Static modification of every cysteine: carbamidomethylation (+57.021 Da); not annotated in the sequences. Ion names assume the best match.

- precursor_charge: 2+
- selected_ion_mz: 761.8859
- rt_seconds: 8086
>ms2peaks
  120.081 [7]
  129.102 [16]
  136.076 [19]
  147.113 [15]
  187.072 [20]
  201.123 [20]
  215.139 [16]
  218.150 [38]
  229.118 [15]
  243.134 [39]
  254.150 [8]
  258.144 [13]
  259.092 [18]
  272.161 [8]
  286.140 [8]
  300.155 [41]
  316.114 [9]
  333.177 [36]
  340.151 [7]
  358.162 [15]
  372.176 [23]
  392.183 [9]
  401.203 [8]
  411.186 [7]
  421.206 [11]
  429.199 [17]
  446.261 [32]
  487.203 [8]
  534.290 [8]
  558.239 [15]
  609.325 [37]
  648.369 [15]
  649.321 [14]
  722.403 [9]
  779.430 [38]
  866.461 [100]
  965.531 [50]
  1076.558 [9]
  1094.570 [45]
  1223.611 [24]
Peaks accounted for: {"y8": 866.461, "y9": 965.531, "y10": 1094.570, "b3": 300.155, "int. LE": 243.134, "y2": 218.150, "y7": 779.430, "y5": 609.325, "y3": 333.177, "y4": 446.261, "y11": 1223.611, "int. LEE": 372.176, "b2": 187.072, "y2-NH3": 201.123, "imm. Y": 136.076, "int. EE": 259.092, "b4": 429.199, "y1-H2O": 129.102, "int. LE-CO": 215.139, "y1": 147.113, "b5": 558.239, "int. DLE": 358.162, "int. DL": 229.118, "int. SGL": 258.144, "int. SGLY": 421.206, "y10-H2O": 1076.558, "y6": 722.403, "int. YLD": 392.183, "a3": 272.161, "a4": 401.203, "int. DLEE": 487.203, "b4-H2O": 411.186, "int. DLE-H2O": 340.151}
Sequence: ADLEEVSGLYLDAK
Confidence: 99%
Chemical formula: C67H107N15O25; Calculated mass: 1521.7563 Da; Error: +0.7 ppm; Share of listed intensity explained: 92%; Bond coverage: 12 of 13; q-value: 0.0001; Precursor neutral mass: 1521.757 Da; Residues whose order the peaks leave open: A1-D2

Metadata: enzyme=trypsin. Mass spectrometer used: Q Exactive.